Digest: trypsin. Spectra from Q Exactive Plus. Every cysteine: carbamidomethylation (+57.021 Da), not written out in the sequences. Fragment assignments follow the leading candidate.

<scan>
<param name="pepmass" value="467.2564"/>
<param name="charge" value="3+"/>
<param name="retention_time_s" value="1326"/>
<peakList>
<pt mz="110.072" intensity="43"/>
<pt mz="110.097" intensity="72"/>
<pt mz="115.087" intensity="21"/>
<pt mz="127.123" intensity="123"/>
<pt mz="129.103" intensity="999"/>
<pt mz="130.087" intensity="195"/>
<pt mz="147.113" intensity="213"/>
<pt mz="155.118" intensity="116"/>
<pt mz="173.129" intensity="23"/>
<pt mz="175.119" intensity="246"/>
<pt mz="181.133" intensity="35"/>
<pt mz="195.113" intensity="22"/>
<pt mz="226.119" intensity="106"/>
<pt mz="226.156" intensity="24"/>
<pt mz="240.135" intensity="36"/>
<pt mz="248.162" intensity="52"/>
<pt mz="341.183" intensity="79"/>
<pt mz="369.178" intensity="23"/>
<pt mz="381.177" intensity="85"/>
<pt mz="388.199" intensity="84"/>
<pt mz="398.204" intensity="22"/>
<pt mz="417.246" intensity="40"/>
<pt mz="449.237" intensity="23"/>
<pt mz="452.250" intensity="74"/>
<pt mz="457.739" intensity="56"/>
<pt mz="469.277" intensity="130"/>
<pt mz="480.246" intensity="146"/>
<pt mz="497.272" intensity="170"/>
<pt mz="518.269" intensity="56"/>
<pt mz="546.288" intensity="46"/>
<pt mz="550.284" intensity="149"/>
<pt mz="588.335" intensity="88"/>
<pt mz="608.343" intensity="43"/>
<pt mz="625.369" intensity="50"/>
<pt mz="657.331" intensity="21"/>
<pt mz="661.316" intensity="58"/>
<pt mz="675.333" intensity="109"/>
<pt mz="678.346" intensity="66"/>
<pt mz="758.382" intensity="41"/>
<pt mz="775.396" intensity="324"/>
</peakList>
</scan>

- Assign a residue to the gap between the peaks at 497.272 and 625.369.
  That is a gap of 128.097, so it matches lysine (K) (residue mass 128.095).

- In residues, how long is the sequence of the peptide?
  It contains 13 residues.

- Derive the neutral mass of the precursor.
  The m/z less the proton mass (1.00728), all multiplied by 3, is 1398.747 Da.

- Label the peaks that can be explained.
  147.113: y1 +K
248.162: y2 +T
449.237: y4 +NS
550.284: y5 +T
678.346: y6 +Q
775.396: y7 +P
388.199: y7++
452.250: y8++ +K
155.118: b1 +[Delta:H(2)C(2)]-K
226.156: b2 +A
341.183: b3 +D
398.204: b4 +G
497.272: b5 +V
625.369: b6 +K
129.103: y1-H2O
130.087: y1-NH3
661.316: y6-NH3
381.177: b4-NH3
480.246: b5-NH3
240.135: b5-H2O++
608.343: b6-NH3
127.123: a1
469.277: a5
226.119: int. PQ

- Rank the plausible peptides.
  [Delta:H(2)C(2)]-KADGVKPQTNSTK
Estimated probability: 0.90

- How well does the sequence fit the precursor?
  The calculated value is m/z 467.2562, and the resulting error is +0.5 ppm.